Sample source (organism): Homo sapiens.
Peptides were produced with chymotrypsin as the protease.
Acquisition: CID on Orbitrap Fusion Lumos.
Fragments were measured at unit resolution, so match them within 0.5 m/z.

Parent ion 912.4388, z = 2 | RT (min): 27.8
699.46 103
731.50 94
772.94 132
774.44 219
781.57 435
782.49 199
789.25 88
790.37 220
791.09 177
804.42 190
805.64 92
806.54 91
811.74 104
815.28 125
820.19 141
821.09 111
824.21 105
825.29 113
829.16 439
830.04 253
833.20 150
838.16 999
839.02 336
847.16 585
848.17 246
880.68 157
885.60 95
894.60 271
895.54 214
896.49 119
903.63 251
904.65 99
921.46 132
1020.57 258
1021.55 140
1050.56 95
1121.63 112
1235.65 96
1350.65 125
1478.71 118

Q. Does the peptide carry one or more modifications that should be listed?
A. Yes, the peptide bears oxidation on M9.

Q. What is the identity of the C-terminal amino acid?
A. That is leucine or isoleucine (L/I).

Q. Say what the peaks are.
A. y8 at 804.42; y10 at 1050.56; b8 at 774.44; b9 at 921.46; b10 at 1020.57; b11 at 1121.63; b12 at 1235.65; b13 at 1350.65; b15 at 1478.71; b16++ at 790.37; b17++ at 847.16; b16-H2O++ at 781.57; b10 isotope at 1021.55

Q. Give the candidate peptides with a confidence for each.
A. SSGRDASLM[Oxidation]VTNDGATIL
Match confidence: 99%
Other contenders: -

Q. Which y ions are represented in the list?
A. y8 and y10.

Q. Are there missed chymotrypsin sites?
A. Count: 1. Location: after L8.